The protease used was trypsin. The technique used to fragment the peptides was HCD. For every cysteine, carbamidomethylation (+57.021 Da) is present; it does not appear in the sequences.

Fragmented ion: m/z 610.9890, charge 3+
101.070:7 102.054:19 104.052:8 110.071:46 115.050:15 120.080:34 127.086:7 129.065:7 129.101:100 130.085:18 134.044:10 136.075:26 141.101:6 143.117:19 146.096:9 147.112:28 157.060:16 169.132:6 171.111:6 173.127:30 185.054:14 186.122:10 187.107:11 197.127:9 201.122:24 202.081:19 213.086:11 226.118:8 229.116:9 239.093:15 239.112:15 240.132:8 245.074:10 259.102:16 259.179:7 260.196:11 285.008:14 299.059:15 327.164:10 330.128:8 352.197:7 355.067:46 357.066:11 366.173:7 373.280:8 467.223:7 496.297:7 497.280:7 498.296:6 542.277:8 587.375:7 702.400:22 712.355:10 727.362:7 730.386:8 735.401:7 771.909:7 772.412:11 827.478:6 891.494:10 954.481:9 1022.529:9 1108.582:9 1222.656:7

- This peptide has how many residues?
  16 residues.

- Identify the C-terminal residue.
  Lysine, i.e. K.

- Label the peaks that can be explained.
  147.112 = y1 +K | 260.196 = y2 +L | 373.280 = y3 +L | 587.375 = y5 +VD | 702.400 = y6 +D | 497.280 = y8²⁺ +YK | 1108.582 = y9 +D | 730.386 = y12²⁺ +THI | 202.081 = b2 +SN | 259.102 = b3 +G | 129.101 = y1-H2O | 130.085 = y1-NH3 | 185.054 = b2-NH3 | 330.128 = int. DVD | 352.197 = int. ITH | 366.173 = int. HID | 467.223 = int. THID | 110.071 = immonium H | 136.075 = immonium Y

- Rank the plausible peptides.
  SNGITHIDYKDVDLLK (99%)

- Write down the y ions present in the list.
  y1, y2, y3, y5, y6, y8, y9 and y12.

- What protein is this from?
  Small ribosomal subunit protein bS18 (rpsR, P21475), residues 20 to 35.

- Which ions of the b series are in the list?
  b2 and b3.

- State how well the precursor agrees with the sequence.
  The calculated m/z equals 610.9914; accordingly, the error equals -3.9 ppm.